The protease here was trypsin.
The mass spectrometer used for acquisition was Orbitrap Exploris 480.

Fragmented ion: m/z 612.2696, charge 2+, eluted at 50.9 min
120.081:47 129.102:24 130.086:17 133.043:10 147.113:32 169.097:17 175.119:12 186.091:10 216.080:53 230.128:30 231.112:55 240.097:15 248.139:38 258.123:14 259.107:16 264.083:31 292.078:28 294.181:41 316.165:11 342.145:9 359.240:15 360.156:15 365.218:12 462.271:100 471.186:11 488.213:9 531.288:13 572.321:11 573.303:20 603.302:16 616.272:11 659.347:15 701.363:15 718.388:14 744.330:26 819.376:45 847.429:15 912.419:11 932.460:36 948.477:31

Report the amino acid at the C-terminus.
That is arginine (R).

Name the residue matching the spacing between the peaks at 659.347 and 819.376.
A difference of 160.029 is observed; it matches cysteine (C) with carbamidomethylation, residue mass 160.031.

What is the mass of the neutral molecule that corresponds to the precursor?
Mass (neutral) 1222.525 Da, computed as (m/z − 1.00728) × 2.

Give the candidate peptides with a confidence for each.
#1 C(cam)MIC(cam)QGDIAR (99%)

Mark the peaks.
| m/z | ion |
|---|---|
| 133.04 | a1 |
| 175.12 | y1 |
| 264.08 | a2 |
| 292.08 | b2 |
| 359.24 | y3 |
| 531.29 | y5 |
| 659.35 | y6 |
| 819.38 | y7 |
| 932.46 | y8 |
Likely co-fragmented peptide: QFTEQQPAFK [z=2] - y1 147.11, y2 294.18, y3 365.22, y4 462.27, y6 718.39, y7 847.43, y8 948.48